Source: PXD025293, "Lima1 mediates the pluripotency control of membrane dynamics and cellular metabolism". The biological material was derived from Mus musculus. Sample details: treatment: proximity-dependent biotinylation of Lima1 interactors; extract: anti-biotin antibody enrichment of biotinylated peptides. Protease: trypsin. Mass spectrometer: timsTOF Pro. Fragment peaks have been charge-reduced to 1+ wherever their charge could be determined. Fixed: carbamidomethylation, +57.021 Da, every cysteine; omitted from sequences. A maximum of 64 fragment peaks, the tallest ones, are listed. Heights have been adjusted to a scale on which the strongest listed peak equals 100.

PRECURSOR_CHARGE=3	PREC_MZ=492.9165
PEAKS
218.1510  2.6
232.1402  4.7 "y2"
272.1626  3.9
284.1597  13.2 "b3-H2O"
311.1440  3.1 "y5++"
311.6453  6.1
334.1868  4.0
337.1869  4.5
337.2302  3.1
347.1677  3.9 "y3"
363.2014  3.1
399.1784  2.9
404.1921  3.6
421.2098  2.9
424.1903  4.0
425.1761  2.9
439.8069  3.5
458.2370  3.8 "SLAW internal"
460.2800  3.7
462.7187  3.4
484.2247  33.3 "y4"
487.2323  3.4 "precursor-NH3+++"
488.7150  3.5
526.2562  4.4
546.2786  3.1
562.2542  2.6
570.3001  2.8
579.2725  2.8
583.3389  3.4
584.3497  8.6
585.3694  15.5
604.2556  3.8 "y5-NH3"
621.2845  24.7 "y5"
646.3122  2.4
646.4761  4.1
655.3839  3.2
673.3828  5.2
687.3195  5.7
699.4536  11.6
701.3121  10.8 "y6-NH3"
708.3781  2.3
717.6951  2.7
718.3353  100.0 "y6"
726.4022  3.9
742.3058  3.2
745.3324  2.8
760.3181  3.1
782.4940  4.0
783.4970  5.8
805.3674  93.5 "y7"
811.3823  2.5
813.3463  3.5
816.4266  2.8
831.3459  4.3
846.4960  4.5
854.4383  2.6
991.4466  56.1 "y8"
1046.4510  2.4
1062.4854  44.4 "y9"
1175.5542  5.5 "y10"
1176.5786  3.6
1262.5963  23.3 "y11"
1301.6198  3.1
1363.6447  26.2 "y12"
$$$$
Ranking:
* ITSLAWSPHHDGR (confidence 0.99)
PTMs: none
Elemental formula: C65H97N21O19
Error: +0.5 ppm
Intensity explained: 70%
Backbone bonds with an ion: 11 of 12
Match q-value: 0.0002
Protein match: Gem-associated protein 5 (Gemin5, Q8BX17)
Protein positions: 642-654
Observed mass: 1475.728 Da
Residues whose order the peaks leave open: G12-R13